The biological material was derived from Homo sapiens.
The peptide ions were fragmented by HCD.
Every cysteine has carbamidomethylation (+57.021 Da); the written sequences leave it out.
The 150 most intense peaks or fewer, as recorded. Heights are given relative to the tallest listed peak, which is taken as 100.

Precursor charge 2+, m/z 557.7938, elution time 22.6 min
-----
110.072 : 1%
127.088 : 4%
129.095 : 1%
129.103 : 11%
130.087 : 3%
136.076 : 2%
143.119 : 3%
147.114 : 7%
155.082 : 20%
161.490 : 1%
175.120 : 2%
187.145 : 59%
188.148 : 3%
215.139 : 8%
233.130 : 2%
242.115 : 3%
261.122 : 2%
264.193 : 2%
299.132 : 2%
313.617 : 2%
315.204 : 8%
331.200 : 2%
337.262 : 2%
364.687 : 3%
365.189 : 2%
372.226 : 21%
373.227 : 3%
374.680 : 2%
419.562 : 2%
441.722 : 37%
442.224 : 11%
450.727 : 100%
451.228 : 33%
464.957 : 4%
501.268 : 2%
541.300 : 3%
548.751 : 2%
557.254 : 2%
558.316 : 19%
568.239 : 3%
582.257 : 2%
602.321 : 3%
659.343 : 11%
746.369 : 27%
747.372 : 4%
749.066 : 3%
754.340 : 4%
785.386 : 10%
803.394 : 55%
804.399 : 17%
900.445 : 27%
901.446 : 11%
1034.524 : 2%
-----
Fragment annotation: 450.727: y10++ | 187.145: a2 | 803.394: y9 | 441.722: y10-H2O++ | 451.228: y10++ isotope | 900.445: y10 | 746.369: y8 | 372.226: y4 | 155.082: PG internal | 804.399: y9 isotope | 129.103: y1-H2O | 659.343: y7 | 901.446: y10 isotope | 442.224: y10-H2O++ isotope | 785.386: y9-H2O | 315.204: y3 | 215.139: b2 | 147.114: y1 | 747.372: y8 isotope | 127.088: PG-CO internal | 364.687: y8-H2O++ | 373.227: y4 isotope | 602.321: y6 | 130.087: y1-NH3 | 188.148: a2 isotope | 242.115: PGS internal | 365.189: y8-H2O++ isotope | 501.268: y5
Top hit: TLPGSGTEGPAK
P(correct): 99%
Mods: none
Formula: C47H79N13O18
Intensity explained: 88%
Bonds covered: 9 of 11
Protein: Protein rogdi homolog (ROGDI, Q9GZN7)
Protein's organism: Homo sapiens
Neutral mass: 1113.573 Da
Order not fixed by the main ion series: T1-L2, P10-A11